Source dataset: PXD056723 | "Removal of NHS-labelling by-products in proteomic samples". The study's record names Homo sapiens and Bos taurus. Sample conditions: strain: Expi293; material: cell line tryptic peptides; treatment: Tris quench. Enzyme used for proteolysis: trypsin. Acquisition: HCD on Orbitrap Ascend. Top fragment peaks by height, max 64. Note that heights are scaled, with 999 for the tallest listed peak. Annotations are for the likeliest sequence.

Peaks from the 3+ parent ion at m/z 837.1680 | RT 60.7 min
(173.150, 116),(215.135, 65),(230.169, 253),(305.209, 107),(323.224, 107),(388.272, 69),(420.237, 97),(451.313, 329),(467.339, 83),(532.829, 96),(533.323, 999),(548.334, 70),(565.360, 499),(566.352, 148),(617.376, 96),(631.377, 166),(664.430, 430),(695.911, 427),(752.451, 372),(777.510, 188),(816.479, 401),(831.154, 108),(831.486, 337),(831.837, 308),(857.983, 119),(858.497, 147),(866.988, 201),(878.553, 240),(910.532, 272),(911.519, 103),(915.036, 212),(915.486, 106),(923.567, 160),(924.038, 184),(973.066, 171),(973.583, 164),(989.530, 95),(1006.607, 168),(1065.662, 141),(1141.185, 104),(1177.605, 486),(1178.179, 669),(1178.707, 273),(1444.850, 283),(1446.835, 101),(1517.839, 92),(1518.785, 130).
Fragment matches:
451.313: y1 +K(+304.21)
565.360: y2 +N
664.430: y3 +V
777.510: y4 +L
878.553: y5 +T
1006.607: y6 +Q
1444.850: y10
1065.662: b4
533.323: b4++
631.377: b6++ +PV
695.911: b7++ +E
752.451: b8++ +I
816.479: b9++ +Q
866.988: b10++ +T
923.567: b11++ +L
973.066: b12++ +V
548.334: y2-NH3
857.983: b10-H2O++
858.497: b10-NH3++
915.036: b11-NH3++
831.154: prec-H2O+++
831.486: prec-NH3+++
Proposed peptides:
1. (+304.21)-NVK(+304.21)DPVEIQTLVNK(+304.21) | 0.99
Elemental formula: C94[13C]21H196N22[15N]6O32
Intensity explained: 59%
Cleavages seen: 9 of 13
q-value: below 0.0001
Species: Homo sapiens
Precursor neutral mass: 2508.482 Da
Residues whose order the peaks leave open: N1-D4, P5-V6